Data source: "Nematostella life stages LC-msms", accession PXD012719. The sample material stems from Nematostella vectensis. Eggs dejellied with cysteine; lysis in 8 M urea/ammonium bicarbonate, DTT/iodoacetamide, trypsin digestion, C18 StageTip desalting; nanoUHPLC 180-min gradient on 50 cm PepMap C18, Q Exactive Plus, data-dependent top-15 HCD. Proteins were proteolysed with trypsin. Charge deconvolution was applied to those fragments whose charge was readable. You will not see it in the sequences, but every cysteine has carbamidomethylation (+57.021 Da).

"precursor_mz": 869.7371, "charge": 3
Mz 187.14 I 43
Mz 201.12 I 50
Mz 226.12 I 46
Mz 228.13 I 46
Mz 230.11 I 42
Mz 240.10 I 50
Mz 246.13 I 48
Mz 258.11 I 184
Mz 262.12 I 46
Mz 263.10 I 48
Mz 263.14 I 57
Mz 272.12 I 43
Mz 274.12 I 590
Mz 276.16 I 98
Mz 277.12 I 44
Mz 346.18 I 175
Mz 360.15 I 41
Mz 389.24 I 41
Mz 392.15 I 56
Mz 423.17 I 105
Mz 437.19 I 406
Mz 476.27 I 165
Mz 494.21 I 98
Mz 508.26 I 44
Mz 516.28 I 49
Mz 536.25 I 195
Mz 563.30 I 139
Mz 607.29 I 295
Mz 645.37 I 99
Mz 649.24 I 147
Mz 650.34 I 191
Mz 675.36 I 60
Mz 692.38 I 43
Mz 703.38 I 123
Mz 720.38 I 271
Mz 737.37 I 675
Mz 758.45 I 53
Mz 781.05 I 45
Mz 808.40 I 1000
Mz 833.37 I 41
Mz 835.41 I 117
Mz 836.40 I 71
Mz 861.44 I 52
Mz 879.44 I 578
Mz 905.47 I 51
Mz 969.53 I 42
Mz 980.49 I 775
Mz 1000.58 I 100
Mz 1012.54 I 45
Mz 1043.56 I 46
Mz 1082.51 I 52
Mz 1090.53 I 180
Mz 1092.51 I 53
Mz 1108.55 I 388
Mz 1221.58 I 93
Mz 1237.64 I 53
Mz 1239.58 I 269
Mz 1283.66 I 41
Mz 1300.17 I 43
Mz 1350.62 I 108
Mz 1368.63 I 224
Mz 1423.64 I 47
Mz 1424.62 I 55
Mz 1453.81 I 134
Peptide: LCYVALDFEQEMQTAASSSSIEK
Chance of being right: 50%
Runners-up: LCYVALDFEQEMQTAASSSSLEK 50%
Neutral mass: 2606.189 Da
Annotation (first sequence): y2 276.16; y3 389.24; y4 476.27; y5 563.30; y6 650.34; y7 737.37; y8 808.40; y9 879.44; y10 980.49; y11 1108.55; b2 274.12; b3 437.19; b4 536.25; b5 607.29; b6 720.38; b7 835.41; b10 1239.58; b11 1368.63; y9-H2O 861.44; y11-H2O 1090.53; b10-H2O 1221.58; b11-H2O 1350.62; a2 246.13; a4 508.26; a6 692.38; int(SI) 201.12; int(QT) 230.11; int(EQ-H2O) 240.10; int(EQ) 258.11; int(DF) 263.10; int(YV) 263.14; int(FE) 277.12; int(DFE) 392.15; int(CYV) 423.17; int(CYVA) 494.21